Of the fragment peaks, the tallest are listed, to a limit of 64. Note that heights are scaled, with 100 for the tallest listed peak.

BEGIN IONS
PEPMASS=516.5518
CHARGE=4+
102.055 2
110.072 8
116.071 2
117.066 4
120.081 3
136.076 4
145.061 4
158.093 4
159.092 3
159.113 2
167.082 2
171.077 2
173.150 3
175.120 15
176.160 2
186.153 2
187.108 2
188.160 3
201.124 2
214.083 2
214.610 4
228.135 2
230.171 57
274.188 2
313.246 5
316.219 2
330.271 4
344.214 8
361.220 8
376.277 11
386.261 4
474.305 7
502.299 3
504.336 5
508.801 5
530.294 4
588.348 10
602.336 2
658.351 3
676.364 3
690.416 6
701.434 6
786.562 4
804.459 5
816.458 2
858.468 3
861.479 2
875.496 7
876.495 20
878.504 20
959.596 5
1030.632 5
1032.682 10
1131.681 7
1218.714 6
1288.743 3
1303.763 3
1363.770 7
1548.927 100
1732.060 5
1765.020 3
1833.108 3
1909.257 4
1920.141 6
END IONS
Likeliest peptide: GSSTAK(tmt)K(tmt)EDINLSVR
ID confidence: 0.90
Mods: a TMT 6/10/11-plex tag on K6 and a TMT 6/10/11-plex tag on K7
Chemical formula: C82[13C]8H157N23[15N]2O29
Calculated mass: 2062.1788 Da
Intensity explained: 27%
Cleavages seen: 9 of 14
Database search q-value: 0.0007
Protein match: Pachytene checkpoint protein 2 homolog (TRIP13, Q15645)
Observed mass: 2062.178 Da
Order not shown by the fragments: S3-E8
Assigned peaks: 102.055 = immonium E; 117.066 = a2; 145.061 = b2; 158.093 = y1-NH3; 175.120 = y1; 214.083 = b3-H2O; 230.171 = whole tag; 274.188 = y2; 361.220 = y3; 474.305 = y4; 502.299 = y14⁴⁺; 588.348 = y5; 701.434 = y6; 816.458 = y7

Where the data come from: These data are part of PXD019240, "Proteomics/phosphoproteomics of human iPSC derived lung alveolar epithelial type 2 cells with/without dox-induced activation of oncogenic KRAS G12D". Sample: Homo sapiens. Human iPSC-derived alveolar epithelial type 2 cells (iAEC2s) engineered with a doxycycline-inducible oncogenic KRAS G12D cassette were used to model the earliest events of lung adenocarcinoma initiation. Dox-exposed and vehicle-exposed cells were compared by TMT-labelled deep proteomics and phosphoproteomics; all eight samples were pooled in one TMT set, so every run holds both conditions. Recorded for this sample: strain: iPSC line with NKX2-1 GFP and SFTPC tdTomato reporters; material: iPSC-derived alveolar epithelial type 2 cells; genotype: doxycycline-inducible KRAS G12D in AAVS1; extract: whole proteome; tmt mix: doxycycline vs vehicle. The peptides result from digestion with trypsin. The data come from Q Exactive HF-X. Fragment peaks have been charge-reduced to 1+ wherever their charge could be determined.